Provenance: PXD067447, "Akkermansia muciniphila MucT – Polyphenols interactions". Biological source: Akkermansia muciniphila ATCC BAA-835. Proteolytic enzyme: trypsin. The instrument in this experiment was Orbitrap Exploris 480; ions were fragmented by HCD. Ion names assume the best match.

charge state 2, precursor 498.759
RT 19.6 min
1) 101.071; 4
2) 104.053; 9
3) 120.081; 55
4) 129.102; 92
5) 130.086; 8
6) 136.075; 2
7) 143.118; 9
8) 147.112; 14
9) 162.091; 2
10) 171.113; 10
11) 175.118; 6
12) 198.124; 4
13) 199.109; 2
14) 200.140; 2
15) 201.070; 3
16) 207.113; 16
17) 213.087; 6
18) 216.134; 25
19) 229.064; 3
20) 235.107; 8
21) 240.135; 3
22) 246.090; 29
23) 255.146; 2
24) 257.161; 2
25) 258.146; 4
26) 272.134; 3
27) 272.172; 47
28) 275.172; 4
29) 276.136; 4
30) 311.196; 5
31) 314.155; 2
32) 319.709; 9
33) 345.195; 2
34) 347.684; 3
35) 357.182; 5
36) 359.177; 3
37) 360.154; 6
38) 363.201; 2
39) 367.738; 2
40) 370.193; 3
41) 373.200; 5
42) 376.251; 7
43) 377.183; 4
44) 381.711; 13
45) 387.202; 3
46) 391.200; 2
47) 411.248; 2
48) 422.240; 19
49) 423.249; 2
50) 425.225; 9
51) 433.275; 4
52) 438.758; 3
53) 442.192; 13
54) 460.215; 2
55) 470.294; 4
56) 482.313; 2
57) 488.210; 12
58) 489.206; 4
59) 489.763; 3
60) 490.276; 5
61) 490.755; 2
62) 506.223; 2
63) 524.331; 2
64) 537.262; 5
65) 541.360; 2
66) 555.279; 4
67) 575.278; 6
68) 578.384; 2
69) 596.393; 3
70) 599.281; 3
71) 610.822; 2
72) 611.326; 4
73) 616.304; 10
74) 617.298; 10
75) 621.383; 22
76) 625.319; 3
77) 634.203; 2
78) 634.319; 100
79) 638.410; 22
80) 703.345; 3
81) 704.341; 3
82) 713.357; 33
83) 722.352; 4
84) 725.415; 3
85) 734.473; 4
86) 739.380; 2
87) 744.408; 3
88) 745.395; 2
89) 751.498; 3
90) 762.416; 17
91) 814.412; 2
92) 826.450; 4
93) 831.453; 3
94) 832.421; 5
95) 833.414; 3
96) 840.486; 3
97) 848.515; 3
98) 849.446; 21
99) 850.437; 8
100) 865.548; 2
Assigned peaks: 147.11 y1 +K | 275.17 y2 +Q | 422.24 y3 +F | 537.26 y4 +D | 634.32 y5 +P | 762.42 y6 +K | 381.71 y6^2 | 849.45 y7 +S | 425.23 y7^2 | 235.11 b2 +FS | 363.20 b3 +K | 575.28 b5 +PD | 722.35 b6 +F | 129.10 y1-H2O | 130.09 y1-NH3 | 257.16 y2-H2O | 258.15 y2-NH3 | 616.30 y5-H2O | 617.30 y5-NH3 | 744.41 y6-H2O | 745.40 y6-NH3 | 373.20 y6-NH3^2 | 832.42 y7-NH3 | 345.20 b3-H2O | 704.34 b6-H2O | 207.11 a2 | 360.15 internal PDF | 488.21 internal PDFQ | 101.07 immonium Q | 120.08 immonium F
Possible identities:
- FSKPDFQK [0.99]
Chemical formula: C47H69N11O13 | Monoisotopic mass: 995.5076 Da | Backbone bonds with an ion: 7 of 7 | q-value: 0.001 | Protein: Thioredoxin domain (Amuc_0147, B2ULU7) | Species: Akkermansia muciniphila | Order not fixed by the main ion series: none